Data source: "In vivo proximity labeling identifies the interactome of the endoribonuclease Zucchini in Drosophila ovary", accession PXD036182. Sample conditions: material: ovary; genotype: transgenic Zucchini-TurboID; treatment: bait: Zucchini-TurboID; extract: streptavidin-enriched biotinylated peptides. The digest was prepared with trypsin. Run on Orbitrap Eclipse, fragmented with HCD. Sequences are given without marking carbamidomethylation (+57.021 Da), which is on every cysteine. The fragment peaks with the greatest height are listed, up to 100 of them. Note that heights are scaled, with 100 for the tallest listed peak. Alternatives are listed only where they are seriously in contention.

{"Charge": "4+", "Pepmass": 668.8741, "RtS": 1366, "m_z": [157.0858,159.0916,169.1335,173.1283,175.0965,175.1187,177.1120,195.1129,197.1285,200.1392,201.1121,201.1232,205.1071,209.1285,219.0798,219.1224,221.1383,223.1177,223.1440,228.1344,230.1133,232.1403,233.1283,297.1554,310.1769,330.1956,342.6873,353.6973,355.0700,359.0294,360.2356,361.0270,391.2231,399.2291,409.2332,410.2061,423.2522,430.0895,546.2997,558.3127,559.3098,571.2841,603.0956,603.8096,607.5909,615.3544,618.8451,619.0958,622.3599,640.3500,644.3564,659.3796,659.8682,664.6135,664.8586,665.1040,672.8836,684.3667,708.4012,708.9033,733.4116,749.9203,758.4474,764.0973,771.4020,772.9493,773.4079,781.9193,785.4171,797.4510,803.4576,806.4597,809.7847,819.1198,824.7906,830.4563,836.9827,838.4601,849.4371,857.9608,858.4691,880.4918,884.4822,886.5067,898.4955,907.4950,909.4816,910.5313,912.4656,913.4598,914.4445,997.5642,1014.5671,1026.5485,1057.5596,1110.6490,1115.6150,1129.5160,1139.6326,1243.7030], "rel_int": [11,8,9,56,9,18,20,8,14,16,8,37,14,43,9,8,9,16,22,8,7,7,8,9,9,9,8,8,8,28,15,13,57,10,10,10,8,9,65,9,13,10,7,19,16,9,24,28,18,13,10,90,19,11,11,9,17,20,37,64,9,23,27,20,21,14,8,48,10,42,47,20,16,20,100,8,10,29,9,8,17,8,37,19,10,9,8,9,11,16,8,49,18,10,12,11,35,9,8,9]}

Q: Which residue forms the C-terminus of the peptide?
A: Arginine, i.e. R.

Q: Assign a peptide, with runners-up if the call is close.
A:
  VTPSRTEIIIM(ox)ATKTQQVLGEKGR | very high

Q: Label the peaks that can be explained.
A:
ion	m/z
y_22+++	824.79
y_6	659.38
y_5	546.30
y_13++ 13C	708.90
a_2	173.13
b_9	997.56
y_14++	781.92
b_2	201.12
y_13++	708.40
b_8	884.48
y_10	1115.62
y_15++	838.46
y_22++++ 13C	619.10
y_7	758.45
y_22++++	618.85
y_14-CH4SO++	749.92
b_7	771.40
y_15-CH4SO++	806.46
int PSRTEI	684.37
y_8	886.51
y_9	1014.57
y_1	175.12
y_11++	622.36
y_12++	672.88
y_23+++	858.47
int QV-CO	200.14
y_3	360.24
y_15+++	559.31
b_10	1110.65
precursor-NH3++++	664.61
b_12++	664.86
int PSRTE	571.28
y_6++	330.20
y_11	1243.70
y_10++	558.31
int M(ox)A	219.08
y_14-NH3++	773.41
int QV	228.13
int TQ	230.11
y_2	232.14